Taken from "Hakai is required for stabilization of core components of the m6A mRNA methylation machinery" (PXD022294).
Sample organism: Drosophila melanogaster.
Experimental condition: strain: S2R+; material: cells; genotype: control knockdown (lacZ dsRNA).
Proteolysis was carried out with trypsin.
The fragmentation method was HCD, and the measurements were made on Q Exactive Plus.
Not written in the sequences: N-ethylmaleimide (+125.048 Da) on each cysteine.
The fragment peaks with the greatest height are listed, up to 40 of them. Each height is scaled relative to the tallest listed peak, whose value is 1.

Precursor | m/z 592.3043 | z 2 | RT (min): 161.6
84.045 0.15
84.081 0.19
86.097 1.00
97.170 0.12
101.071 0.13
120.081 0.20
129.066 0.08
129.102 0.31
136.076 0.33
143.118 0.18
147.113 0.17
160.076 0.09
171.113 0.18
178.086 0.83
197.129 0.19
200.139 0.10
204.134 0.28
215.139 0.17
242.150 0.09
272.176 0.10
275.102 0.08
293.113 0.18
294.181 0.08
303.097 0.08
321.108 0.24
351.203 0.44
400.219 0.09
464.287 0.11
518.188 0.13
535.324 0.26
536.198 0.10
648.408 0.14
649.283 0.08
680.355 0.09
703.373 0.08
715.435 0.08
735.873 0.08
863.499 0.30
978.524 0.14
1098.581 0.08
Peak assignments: 147.11 y1, 204.13 y2, 351.20 y3, 464.29 y4, 535.32 y5, 648.41 y6, 863.50 y8, 978.52 y9, 321.11 b2, 536.20 b4, 649.28 b5, 129.10 y1-H2O, 303.10 b2-H2O, 518.19 b4-H2O, 178.09 a1, 293.11 a2, 242.15 internal QI, 400.22 internal SQIA, 84.05 immonium Q-NH3, 84.08 immonium K-NH3, 86.10 immonium L/I, 101.07 immonium Q, 120.08 immonium F, 136.08 immonium Y
Peptide call: (ac)-YDSQIAIFGK [probable, 85%]
PTMs: acetylation on the N-terminus
Monoisotopic mass: 1182.5921 Da
Precursor mass error: +1.7 ppm
Share of listed intensity explained: 77%
Cleavages seen: 8 of 9
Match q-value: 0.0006
Protein's organism: Drosophila melanogaster
Observed mass: 1182.594 Da
Order not fixed by the main ion series: S3-Q4